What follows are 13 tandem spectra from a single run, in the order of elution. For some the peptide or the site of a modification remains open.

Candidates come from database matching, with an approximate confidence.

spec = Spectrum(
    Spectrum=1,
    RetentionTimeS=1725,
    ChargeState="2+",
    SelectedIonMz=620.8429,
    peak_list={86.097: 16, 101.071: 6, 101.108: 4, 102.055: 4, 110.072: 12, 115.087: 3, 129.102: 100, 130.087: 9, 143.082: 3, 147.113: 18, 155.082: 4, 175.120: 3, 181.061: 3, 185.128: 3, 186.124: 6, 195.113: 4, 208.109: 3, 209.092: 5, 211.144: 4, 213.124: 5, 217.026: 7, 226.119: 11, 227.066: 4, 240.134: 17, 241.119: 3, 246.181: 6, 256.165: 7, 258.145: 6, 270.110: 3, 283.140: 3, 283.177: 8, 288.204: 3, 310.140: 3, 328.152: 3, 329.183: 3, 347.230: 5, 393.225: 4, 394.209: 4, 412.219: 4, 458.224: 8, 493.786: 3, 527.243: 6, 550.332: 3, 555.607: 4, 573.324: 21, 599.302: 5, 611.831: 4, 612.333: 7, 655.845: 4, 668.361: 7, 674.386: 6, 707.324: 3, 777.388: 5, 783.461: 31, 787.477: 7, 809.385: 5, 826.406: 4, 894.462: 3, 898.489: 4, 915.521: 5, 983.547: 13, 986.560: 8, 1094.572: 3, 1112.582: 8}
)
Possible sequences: {"KEAEPLPETVK": "confident, 99%"}
Assignments:
* 129.102 = y1-H2O
* 783.461 = y7
* 573.324 = y5
* 147.113 = y1
* 240.134 = b2-H2O
* 86.097 = immonium L/I
* 983.547 = y9
* 130.087 = y1-NH3
* 1112.582 = y10
* 458.224 = b4
* 668.361 = b6
* 612.333 = precursor-NH3 2+
* 246.181 = y2
* 258.145 = b2
* 347.230 = y3
* 101.108 = a1
* 611.831 = precursor-H2O 2+
* 102.055 = immonium E
* 241.119 = b2-NH3
* 310.140 = internal PET-H2O
* 1094.572 = b10
* 894.462 = b8
* 329.183 = b3
* 328.152 = internal PET
Probable second peptide in the scan: AAIAQLNGKEVK (2+, m/z 621.37): b2 143.082, b3 256.165, y6 674.386, y8 915.521, y9 986.560

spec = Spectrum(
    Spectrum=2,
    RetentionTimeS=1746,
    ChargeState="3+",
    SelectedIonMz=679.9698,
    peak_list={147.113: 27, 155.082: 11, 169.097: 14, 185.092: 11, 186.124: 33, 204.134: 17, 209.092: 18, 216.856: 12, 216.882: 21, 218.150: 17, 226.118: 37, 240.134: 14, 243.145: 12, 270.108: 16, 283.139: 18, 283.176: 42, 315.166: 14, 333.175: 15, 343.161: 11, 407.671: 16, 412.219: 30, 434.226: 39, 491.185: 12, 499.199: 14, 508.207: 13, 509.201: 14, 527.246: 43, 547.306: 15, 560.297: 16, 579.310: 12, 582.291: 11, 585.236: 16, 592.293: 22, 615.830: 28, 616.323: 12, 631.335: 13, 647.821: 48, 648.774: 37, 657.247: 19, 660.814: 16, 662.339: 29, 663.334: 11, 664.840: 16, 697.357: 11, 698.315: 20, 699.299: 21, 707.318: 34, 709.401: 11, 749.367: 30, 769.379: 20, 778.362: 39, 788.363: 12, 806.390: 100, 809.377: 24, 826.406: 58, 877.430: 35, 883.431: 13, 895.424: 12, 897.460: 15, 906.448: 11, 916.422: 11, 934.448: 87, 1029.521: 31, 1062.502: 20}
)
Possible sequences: {"QTGSDNAGTGSGAGAGSDITEGK": "confident, 99%"}
Assignments:
* 806.390 = y8
* 934.448 = y10
* 434.226 = y4
* 877.430 = y9
* 186.124 = y2-H2O
* 749.367 = y7
* 662.339 = y6
* 147.113 = y1
* 1062.502 = y12
* 657.247 = b7-NH3
* 204.134 = y2
* 270.108 = b3-NH3
* 585.236 = b6-H2O
* 333.175 = y3
* 547.306 = y5
* 315.166 = y3-H2O
* 916.422 = y10-H2O

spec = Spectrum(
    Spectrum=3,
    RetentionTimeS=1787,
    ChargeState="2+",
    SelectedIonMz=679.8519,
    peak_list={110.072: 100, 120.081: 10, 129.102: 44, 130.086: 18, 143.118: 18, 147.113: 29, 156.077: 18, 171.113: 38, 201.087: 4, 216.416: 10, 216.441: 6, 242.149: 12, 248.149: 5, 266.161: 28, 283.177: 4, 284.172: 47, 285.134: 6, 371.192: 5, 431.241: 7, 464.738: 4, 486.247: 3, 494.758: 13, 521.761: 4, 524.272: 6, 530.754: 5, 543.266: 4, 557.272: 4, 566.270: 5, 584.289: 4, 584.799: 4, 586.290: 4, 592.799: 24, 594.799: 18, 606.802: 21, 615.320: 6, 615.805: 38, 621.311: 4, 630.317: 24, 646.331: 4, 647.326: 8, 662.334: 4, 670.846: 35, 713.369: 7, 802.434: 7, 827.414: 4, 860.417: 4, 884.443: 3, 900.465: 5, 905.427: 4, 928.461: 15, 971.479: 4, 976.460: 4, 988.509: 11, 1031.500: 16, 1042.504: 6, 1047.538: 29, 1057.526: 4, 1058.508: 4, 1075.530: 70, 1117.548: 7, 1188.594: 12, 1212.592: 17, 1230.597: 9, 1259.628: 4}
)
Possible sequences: {"VAAEWRNTFHK": "confident, 99%"}
Assignments:
* 110.072 = immonium H
* 1075.530 = b9
* 284.172 = y2
* 129.102 = y1-H2O
* 171.113 = b2
* 670.846 = precursor-H2O 2+
* 147.113 = y1
* 1047.538 = a9
* 266.161 = y2-H2O
* 630.317 = y10 2+
* 606.802 = b10 2+
* 143.118 = a2
* 130.086 = y1-NH3
* 594.799 = y9 2+
* 1212.592 = b10
* 928.461 = b8
* 494.758 = y7 2+
* 242.149 = b3
* 1188.594 = y9
* 988.509 = y7
* 120.081 = immonium F
* 802.434 = y6
* 431.241 = y3
* 713.369 = b6
* 1117.548 = y8
* 285.134 = internal FH
* 900.465 = a8
* 371.192 = b4
* 557.272 = b5
* 827.414 = b7
* 586.290 = y9-NH3 2+
* 1259.628 = y10
* 543.266 = internal AEWR
* 646.331 = y5
* 201.087 = internal AE
* 621.311 = y10-H2O 2+
* 1057.526 = b9-H2O
* 464.738 = b8 2+
* 1058.508 = b9-NH3
* 971.479 = y7-NH3
* 486.247 = y7-NH3 2+

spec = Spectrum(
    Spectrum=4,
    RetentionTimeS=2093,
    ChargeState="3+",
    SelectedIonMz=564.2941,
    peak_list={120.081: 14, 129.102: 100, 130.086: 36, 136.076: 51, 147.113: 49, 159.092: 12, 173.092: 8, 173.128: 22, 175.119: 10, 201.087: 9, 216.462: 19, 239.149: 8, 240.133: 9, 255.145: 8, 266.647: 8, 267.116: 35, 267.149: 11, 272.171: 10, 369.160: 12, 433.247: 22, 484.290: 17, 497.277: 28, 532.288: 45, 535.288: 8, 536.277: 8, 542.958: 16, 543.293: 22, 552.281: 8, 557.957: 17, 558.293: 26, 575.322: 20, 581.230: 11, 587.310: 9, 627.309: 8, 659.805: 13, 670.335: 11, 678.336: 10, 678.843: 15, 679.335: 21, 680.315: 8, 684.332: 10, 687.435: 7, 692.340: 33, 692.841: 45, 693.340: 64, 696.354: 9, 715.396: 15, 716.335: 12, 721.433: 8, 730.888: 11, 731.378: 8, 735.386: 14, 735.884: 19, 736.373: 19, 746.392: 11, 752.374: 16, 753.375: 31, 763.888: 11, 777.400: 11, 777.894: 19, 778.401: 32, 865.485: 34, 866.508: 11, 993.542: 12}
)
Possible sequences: {"RVLDM[Oxidation]EGKDEELIK": "probable, 90%"}
Assignments:
* 129.102 = y1-H2O
* 147.113 = y1
* 130.086 = y1-NH3
* 558.293 = precursor-H2O 3+
* 543.293 = precursor-CH4SO 3+ 13C
* 484.290 = b4
* 542.958 = precursor-CH4SO 3+
* 120.081 = b2-NH3 2+
* 659.805 = b11 2+
* 716.335 = b12 2+
* 746.392 = y6
* 763.888 = b13-H2O 2+
* 239.149 = b2-NH3

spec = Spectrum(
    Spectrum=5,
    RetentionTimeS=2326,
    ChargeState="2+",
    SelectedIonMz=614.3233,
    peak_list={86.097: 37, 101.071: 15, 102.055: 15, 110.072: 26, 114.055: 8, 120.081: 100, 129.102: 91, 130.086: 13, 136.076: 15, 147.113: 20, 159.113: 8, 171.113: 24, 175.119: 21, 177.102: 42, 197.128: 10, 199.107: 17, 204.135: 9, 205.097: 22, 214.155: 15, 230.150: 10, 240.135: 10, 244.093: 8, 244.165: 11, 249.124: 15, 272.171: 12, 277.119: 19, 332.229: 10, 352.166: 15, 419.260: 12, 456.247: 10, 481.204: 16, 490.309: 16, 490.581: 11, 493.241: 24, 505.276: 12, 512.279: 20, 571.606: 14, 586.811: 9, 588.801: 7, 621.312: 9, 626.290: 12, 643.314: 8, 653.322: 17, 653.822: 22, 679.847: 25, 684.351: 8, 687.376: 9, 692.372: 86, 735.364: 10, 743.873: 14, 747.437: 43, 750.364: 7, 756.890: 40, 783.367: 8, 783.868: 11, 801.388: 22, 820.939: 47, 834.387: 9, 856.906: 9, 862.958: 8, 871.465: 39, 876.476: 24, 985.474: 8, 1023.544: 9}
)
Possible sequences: {"GFFEGSIASKGK": "confident, 99%"}
Assignments:
* 120.081 = immonium F
* 129.102 = y1-H2O
* 747.437 = y8
* 177.102 = a2
* 86.097 = immonium L/I
* 876.476 = y9
* 205.097 = b2
* 512.279 = y10 2+
* 147.113 = y1
* 481.204 = b4
* 102.055 = immonium E
* 352.166 = b3
* 130.086 = y1-NH3
* 419.260 = y4
* 332.229 = y3
* 1023.544 = y10
* 204.135 = y2

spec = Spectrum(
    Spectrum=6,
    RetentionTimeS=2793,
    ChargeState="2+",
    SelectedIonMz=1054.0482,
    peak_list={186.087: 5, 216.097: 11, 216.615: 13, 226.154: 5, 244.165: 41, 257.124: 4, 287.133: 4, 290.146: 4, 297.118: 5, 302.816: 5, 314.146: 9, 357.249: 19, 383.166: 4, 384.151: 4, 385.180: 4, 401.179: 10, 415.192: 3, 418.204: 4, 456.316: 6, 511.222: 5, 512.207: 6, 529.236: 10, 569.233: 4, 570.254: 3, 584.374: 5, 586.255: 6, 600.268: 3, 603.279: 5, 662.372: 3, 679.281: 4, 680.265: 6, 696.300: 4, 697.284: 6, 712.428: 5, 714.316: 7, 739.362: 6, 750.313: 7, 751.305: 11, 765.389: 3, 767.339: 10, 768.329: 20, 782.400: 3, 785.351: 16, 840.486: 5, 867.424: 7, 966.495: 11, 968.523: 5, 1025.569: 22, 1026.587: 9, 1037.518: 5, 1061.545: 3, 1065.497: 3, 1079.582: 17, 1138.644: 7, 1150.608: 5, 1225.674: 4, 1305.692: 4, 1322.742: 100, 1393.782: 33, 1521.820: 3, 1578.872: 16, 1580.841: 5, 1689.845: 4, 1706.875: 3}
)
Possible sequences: {"NTGQQGQAPSLGQQQQVLPK": "confident, 99%"}
Assignments:
* 1322.742 = y12
* 244.165 = y2
* 1393.782 = y13
* 1025.569 = y9
* 768.329 = b8-NH3
* 357.249 = y3
* 1578.872 = y15
* 785.351 = b8
* 216.097 = b2
* 767.339 = b8-H2O
* 401.179 = b4
* 529.236 = b5
* 314.146 = internal GQQ
* 714.316 = b7
* 1138.644 = y10
* 697.284 = b7-NH3
* 456.316 = y4
* 586.255 = b6
* 512.207 = b5-NH3
* 584.374 = y5
* 511.222 = b5-H2O
* 712.428 = y6
* 186.087 = internal GQ
* 226.154 = y2-H2O
* 840.486 = y7
* 1305.692 = y12-NH3
* 1225.674 = y11
* 385.180 = internal QQQ
* 384.151 = b4-NH3
* 383.166 = b4-H2O
* 257.124 = internal QQ
* 696.300 = b7-H2O
* 569.233 = b6-NH3
* 287.133 = internal TGQ
* 1521.820 = y14
* 1065.497 = b11-NH3
* 415.192 = internal TGQQ

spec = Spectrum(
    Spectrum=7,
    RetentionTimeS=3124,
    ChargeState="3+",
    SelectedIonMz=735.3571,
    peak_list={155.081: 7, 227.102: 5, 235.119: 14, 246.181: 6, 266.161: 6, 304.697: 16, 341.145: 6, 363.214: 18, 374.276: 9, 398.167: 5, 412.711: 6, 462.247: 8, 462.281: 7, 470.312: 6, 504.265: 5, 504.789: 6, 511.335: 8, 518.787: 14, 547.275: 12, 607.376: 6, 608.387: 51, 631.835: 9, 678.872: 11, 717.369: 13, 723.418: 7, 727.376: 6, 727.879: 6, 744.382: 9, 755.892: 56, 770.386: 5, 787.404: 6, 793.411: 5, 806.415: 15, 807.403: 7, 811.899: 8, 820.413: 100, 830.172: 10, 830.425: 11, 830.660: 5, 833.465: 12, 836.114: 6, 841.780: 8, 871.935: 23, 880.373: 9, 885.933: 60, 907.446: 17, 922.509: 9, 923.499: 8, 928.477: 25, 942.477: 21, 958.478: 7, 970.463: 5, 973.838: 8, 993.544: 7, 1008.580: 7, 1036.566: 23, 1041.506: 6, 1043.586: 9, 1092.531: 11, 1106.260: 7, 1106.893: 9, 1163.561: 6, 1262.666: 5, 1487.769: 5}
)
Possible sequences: {"TPGSWLQAEAAGQSSDDIKSR": "probable, 90%"}
Assignments:
* 820.413 = y7
* 907.446 = y8
* 1092.531 = y10
* 1041.506 = b10
* 1163.561 = y11
* 770.386 = b7
* 970.463 = b9

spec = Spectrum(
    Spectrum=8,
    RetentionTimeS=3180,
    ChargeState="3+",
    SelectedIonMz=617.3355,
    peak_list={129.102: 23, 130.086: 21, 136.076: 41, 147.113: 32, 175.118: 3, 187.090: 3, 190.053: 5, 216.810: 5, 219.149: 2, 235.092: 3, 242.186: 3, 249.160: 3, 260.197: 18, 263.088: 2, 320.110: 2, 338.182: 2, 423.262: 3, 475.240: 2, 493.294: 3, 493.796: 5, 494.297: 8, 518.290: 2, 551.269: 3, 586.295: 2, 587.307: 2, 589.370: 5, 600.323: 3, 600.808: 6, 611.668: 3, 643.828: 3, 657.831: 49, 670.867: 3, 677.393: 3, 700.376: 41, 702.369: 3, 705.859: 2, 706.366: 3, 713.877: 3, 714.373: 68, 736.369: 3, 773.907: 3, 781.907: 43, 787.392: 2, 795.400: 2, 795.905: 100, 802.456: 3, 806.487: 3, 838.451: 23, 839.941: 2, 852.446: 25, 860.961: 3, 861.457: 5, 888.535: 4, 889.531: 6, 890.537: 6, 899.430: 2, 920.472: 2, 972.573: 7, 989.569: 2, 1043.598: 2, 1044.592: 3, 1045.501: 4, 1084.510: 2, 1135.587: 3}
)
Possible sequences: {"[Gln->pyro-Glu]-QERISRYQGVNLYIK": "confident, 99%"}
Assignments:
* 795.905 = b13 2+
* 714.373 = b12 2+
* 657.831 = b11 2+
* 136.076 = immonium Y
* 147.113 = y1
* 852.446 = b14 2+
* 129.102 = y1-H2O
* 130.086 = y1-NH3
* 260.197 = y2
* 600.808 = b10 2+
* 736.369 = b6-NH3
* 423.262 = y3
* 670.867 = y11 2+
* 242.186 = y2-H2O
* 787.392 = b13-NH3 2+
* 899.430 = b7-NH3
* 1084.510 = b9-NH3
* 705.859 = b12-NH3 2+

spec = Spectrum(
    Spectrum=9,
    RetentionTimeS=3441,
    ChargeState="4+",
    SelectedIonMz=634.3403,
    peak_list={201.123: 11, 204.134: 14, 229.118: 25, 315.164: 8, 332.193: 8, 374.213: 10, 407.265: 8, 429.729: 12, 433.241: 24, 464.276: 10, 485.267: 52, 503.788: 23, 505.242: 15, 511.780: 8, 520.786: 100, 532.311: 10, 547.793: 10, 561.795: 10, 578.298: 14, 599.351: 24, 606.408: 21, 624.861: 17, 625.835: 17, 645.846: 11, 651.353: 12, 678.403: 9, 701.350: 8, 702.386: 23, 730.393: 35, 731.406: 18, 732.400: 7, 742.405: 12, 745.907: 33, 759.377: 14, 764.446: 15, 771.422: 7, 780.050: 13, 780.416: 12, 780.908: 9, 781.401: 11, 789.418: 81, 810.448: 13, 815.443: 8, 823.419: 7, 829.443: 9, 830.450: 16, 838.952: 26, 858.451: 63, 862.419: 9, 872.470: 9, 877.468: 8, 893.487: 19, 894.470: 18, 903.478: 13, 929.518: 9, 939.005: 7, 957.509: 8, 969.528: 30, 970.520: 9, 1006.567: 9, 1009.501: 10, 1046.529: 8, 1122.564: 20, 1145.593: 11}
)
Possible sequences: {"VERLTMQVSSLQREPFTVTQGK": "confident, 99%"}
Assignments:
* 789.418 = y14 2+
* 858.451 = b7
* 730.393 = b6
* 745.907 = y13 2+
* 838.952 = y15 2+
* 229.118 = b2
* 433.241 = y4
* 599.351 = b5
* 702.386 = y12 2+
* 894.470 = y16-NH3 2+
* 830.450 = a7
* 204.134 = y2
* 429.729 = b7 2+
* 1145.593 = y10-NH3
* 645.846 = y11 2+
* 201.123 = a2
* 532.311 = y5
* 829.443 = b14 2+
* 780.908 = y14-NH3 2+
* 315.164 = y3-NH3
* 332.193 = y3
Probable second peptide in the scan: FDIEIGRGSFK (2+, m/z 634.84): y6 651.353, y7 764.446, y8 893.487, y9 1006.567, b10 1122.564

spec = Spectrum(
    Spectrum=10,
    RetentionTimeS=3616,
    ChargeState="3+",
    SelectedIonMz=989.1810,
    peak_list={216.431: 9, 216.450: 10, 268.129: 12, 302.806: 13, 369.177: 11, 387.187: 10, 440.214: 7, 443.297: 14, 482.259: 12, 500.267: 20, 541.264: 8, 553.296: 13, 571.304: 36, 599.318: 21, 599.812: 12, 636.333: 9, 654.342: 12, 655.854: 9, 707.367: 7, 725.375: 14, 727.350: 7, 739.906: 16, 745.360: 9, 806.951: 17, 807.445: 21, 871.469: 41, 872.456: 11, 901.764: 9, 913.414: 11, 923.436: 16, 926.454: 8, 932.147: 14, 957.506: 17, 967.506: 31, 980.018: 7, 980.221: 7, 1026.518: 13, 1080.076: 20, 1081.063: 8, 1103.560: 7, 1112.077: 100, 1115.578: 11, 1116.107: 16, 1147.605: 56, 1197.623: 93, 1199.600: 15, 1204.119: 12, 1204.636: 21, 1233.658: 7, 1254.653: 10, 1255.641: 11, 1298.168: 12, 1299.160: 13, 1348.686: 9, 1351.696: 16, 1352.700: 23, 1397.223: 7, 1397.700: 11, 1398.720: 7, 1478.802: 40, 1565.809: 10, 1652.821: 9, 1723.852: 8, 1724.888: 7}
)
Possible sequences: {"TAPTSTIAPGVVM[Oxidation]ASSPALPTQPAEEAARK": "probable, 90%"}
Assignments:
* 1112.077 = y22 2+
* 1197.623 = y11
* 1147.605 = y23 2+
* 871.469 = y8
* 1478.802 = y14
* 599.318 = y11 2+
* 500.267 = y9 2+
* 1080.076 = y22-CH4SO 2+
* 739.906 = y14 2+
* 725.375 = b8-H2O
* 1026.518 = y20-NH3 2+
* 1298.168 = y26 2+
* 654.342 = b7-H2O
* 1204.119 = y24 2+
* 1565.809 = y15
* 387.187 = internal PTST
* 1254.653 = y25 2+
* 1348.686 = y27 2+
* 655.854 = y12 2+
* 541.264 = b6-H2O
* 440.214 = b5-H2O
* 1103.560 = y22-NH3 2+
* 1397.223 = y28 2+

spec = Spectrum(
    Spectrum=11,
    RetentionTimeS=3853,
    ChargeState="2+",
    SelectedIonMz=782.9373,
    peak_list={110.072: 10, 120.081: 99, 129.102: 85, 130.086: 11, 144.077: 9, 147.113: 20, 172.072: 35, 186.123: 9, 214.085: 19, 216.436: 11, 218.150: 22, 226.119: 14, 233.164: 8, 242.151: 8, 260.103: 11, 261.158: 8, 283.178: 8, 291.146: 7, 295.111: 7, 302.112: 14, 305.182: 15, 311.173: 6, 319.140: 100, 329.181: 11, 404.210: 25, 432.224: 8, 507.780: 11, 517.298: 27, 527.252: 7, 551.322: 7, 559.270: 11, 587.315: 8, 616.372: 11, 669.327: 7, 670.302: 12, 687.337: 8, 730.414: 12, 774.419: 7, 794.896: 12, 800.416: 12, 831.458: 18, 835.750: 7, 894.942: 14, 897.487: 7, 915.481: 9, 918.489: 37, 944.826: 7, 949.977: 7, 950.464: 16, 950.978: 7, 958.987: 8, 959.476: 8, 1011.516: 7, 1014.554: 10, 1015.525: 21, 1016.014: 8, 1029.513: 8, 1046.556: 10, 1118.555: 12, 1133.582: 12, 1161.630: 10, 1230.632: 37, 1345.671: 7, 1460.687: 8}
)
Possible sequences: {"VQRGMVPFVFVGTK": "probable, 90%"}
Assignments:
* 120.081 = immonium F
* 129.102 = y1-H2O
* 147.113 = y1
* 305.182 = y3
* 130.086 = y1-NH3
* 507.780 = b9 2+
* 1161.630 = b10
* 1014.554 = b9
* 915.481 = b8
* 897.487 = b8-H2O
* 774.419 = precursor-NH3 2+
* 551.322 = y5
Probable second peptide in the scan: NGFIQSLKDDPSQSTNVLGEAK (3+, m/z 783.40): b2 172.072, y2 218.150, b3 319.140, b4 432.224, y5 517.298, y7 730.414, y8 831.458, y9 918.489, y11 1133.582, y12 1230.632, y14 1460.687

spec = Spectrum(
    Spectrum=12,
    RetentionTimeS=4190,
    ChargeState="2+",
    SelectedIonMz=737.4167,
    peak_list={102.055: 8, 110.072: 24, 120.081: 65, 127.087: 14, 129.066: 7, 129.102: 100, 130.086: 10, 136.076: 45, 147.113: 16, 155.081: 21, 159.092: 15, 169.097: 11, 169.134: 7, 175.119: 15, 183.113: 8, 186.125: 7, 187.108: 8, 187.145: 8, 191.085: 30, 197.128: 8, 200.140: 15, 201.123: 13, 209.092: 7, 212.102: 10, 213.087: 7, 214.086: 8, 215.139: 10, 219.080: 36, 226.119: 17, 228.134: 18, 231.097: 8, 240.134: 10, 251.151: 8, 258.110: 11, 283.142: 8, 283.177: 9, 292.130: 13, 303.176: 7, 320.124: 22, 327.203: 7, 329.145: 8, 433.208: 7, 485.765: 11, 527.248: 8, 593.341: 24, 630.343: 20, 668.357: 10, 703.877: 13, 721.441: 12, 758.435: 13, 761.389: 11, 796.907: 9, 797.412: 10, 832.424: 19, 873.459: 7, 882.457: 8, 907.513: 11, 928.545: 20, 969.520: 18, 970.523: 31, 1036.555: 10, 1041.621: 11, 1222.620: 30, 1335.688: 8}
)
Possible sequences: {"GFDILGIKPVQRM": "probable, 90%"}
Assignments:
* 120.081 = immonium F
* 320.124 = b3
* 630.343 = y5
* 928.545 = y8
* 292.130 = a3
* 758.435 = y6
* 1041.621 = y9
* 433.208 = b4
Probable second peptide in the scan: M[Oxidation]ATEVAADALGEEWKGYVVR (3+, m/z 737.70): y1 175.119, b2 219.080, y5 593.341, y6 721.441, y7 907.513, y8 1036.555, y10 1222.620

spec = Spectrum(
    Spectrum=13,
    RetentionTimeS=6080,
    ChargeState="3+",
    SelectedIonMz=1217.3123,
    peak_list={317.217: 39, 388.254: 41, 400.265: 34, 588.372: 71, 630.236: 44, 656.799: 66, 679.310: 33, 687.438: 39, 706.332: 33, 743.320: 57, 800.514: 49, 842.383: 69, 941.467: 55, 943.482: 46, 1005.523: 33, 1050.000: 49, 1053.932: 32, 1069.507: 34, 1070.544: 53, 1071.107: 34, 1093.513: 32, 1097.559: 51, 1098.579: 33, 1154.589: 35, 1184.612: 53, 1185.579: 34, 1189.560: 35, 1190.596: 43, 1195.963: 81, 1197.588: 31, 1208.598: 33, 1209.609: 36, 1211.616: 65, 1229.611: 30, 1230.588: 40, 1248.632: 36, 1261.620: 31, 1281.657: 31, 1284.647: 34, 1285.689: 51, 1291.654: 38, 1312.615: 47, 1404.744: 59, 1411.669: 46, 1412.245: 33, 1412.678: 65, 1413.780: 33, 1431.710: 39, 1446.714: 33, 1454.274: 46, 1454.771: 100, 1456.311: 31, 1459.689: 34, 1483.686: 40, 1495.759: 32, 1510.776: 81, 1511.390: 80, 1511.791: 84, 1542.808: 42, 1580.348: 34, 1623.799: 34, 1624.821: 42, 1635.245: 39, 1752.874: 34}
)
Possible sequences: {"VMDM[Oxidation]HLVNIQDVVLQENLEKEDQILVSLAGLK": "possible, 55%", "VM[Oxidation]DMHLVNIQDVVLQENLEKEDQILVSLAGLK": "unlikely, 35%"}
The peaks do not settle the modification site.
Assignments (best match):
* 588.372 = y6
* 842.383 = b7
* 656.799 = b11 2+
* 1412.678 = b12 13C
* 1211.616 = precursor-NH3 3+
* 1404.744 = y25 2+
* 743.320 = b6
* 800.514 = y8
* 1312.615 = b11
* 1411.669 = b12
* 630.236 = b5
* 388.254 = y4
* 317.217 = y3
* 687.438 = y7
* 1069.507 = b9
* 1623.799 = b14
* 1005.523 = y18-NH3 2+
* 706.332 = b12 2+
* 1197.588 = b10

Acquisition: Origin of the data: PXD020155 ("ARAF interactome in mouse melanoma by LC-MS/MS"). This one is from Mus musculus. Experimental condition: strain: NRAS-mutated mouse melanoma cells; material: cultured melanoma cells; medium: HAM F-12 with 10% fetal bovine serum; extract: anti-ARAF immunoprecipitation, on-bead tryptic digest. Proteins were proteolysed with trypsin. The peptide ions were fragmented by HCD; the mass spectrometer was Q Exactive HF-X.